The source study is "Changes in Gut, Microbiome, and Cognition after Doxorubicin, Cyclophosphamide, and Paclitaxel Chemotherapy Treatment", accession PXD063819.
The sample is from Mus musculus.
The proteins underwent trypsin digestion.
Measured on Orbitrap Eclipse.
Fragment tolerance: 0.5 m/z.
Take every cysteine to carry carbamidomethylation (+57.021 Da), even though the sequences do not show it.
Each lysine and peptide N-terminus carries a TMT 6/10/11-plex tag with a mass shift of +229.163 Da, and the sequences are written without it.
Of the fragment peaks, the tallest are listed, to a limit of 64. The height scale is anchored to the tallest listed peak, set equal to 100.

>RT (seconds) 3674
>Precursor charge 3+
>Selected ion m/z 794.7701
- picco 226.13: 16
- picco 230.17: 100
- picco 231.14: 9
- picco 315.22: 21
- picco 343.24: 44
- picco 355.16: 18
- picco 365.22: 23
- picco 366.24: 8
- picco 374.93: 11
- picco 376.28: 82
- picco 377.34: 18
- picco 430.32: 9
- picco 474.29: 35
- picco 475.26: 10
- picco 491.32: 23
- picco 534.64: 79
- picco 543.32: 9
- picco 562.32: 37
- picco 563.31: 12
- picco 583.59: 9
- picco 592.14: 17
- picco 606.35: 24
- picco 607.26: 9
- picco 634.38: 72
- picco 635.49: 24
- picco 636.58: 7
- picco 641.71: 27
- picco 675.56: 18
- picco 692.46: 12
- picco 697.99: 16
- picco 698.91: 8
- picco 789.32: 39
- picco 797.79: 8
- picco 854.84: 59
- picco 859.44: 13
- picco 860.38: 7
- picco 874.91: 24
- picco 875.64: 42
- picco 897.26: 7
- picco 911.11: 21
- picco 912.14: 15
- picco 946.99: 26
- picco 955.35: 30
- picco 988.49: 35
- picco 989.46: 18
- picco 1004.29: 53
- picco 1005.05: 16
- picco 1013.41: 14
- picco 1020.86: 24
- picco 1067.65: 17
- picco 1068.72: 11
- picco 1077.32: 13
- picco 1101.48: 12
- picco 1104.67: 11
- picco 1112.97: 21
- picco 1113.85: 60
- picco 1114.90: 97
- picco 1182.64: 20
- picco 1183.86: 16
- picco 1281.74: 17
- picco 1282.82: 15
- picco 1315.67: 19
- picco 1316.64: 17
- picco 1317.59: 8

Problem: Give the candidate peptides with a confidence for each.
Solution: QDSVITDEINYSLIWK (confidence 0.99)

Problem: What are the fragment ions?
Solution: 376.28 [y1], 854.84 [b13^2], 1004.29 [b15^2], 875.64 [y5], 562.32 [y2], 988.49 [b7], 955.35 [y14^2], 911.11 [b14^2], 675.56 [y3], 377.34 [y1 isotope], 989.46 [b7 isotope], 697.99 [y9^2], 1013.41 [y15^2], 563.31 [y2 isotope], 543.32 [b3-NH3], 797.79 [b12^2]

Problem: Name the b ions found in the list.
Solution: b7, b12, b13, b14 and b15.

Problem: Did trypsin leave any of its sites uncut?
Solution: Zero missed sites.

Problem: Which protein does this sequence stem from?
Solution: Glutamate--cysteine ligase catalytic subunit (Gclc, P97494), residues 589 to 604.

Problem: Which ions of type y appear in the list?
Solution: y1, y2, y3, y5, y9, y14 and y15.